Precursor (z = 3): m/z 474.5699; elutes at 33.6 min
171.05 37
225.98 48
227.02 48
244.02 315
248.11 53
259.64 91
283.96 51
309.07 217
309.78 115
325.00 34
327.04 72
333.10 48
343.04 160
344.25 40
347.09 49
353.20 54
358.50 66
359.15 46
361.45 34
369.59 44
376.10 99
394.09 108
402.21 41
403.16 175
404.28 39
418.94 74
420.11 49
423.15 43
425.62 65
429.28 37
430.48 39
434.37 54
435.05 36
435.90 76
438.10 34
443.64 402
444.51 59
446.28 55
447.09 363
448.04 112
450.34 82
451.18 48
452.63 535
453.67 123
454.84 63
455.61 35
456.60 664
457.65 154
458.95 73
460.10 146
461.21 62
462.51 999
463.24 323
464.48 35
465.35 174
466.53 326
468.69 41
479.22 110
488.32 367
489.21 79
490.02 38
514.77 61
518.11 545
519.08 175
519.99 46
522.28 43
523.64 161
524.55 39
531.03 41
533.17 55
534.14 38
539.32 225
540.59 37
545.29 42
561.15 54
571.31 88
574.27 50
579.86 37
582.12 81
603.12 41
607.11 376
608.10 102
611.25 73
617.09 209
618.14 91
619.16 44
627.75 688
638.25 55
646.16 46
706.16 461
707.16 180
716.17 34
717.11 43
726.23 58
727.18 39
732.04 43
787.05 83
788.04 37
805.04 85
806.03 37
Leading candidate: EAGTTMDVVAAQTK [99%]
Mods: none
Molecular formula: C58H100N16O23S
Calculated mass: 1420.6868 Da
Error: +0.8 ppm
Intensity explained: 35%
Observed mass: 1420.688 Da
Residues whose order the peaks leave open: E1-T5, M6-D7, T13-K14
Assigned peaks:
248.11 y2+
259.64 y5++
309.07 y6++
376.10 y3+
394.09 b8-H2O++
403.16 b8++
443.64 b9-H2O++
447.09 y4+
448.04 y4+ isotope
452.63 b9++
460.10 b5+
461.21 b5+ isotope
479.22 b10-H2O++
488.32 b10++
518.11 y5+
519.08 y5+ isotope
617.09 y6+
618.14 y6+ isotope
706.16 b7+
707.16 b7+ isotope

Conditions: Protease for the digest: trypsin. Peptide fragmentation: CID. Fragment m/z values are accurate only to about 0.5.